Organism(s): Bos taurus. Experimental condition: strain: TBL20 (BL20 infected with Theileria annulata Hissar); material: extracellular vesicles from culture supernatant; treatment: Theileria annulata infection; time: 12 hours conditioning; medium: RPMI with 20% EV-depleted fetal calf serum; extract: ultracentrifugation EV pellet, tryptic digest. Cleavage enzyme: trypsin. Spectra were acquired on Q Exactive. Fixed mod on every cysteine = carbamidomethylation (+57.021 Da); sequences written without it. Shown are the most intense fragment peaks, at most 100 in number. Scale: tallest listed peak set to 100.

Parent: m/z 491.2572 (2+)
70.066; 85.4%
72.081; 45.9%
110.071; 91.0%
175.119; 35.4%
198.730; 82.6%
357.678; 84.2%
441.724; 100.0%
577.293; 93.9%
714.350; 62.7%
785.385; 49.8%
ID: VPAHSESVR
Confidence: 99%
Mods: none
Molecular formula: C41H68N14O14
Cleavages seen: 5 of 8
Protein: Vasodilator-stimulated phosphoprotein (VASP, Q2TA49)
Location: 302-310
Organism: Bos taurus
Neutral mass: 980.500 Da
Order taken from the database: S5-V8
Annotation: y_1 +R = 175.119; y_5 = 577.293; y_6 +H = 714.350; y_6²⁺ = 357.678; y_7 +A = 785.385; y_8²⁺ +P = 441.724; imm(P) = 70.066; imm(V) = 72.081; imm(H) = 110.071